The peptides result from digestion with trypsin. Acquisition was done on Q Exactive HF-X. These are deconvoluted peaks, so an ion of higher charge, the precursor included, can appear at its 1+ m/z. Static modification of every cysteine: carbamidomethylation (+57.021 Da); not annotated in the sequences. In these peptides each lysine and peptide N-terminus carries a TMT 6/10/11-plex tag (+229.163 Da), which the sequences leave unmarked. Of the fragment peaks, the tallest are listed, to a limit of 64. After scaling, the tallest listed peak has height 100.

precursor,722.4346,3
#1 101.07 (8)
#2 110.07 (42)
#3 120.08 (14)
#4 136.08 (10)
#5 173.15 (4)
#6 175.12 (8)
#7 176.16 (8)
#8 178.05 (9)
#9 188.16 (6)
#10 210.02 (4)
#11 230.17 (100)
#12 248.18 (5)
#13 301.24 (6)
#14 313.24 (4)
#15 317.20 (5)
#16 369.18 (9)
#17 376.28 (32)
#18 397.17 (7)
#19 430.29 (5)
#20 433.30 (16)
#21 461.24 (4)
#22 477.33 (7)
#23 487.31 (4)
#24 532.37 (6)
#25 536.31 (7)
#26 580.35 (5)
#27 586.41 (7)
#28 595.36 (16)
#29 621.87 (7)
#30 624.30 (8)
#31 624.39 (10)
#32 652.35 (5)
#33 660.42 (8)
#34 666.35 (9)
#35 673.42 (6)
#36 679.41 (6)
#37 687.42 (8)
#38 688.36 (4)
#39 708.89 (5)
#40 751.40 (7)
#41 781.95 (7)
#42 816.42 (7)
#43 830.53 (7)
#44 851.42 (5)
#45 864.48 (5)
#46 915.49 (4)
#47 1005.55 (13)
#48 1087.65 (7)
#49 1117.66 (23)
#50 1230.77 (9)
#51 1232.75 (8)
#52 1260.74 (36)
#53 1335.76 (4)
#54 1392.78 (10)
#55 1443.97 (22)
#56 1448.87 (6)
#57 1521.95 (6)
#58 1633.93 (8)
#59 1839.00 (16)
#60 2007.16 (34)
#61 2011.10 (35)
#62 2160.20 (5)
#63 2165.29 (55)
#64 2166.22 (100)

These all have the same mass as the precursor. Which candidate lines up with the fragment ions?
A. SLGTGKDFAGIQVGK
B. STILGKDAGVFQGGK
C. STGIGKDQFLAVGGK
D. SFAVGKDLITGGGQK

Answer: A
For the b and y ions, the match counts are 12 for A, 3 for B, 6 for C and 2 for D.

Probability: 99%
Labelled peaks: 376.28 = y1 +K; 433.30 = y2 +G; 532.37 = y3 +V; 660.42 = y4 +Q; 830.53 = y6 +GI; 317.20 = b1 +S; 430.29 = b2 +L; 487.31 = b3 +G; 1117.66 = b7; 1335.76 = b9 +FA; 1392.78 = b10 +G; 1633.93 = b12 +IQ; 2165.29 = prec; 101.07 = imm. Q; 120.08 = imm. F; 230.17 = whole tag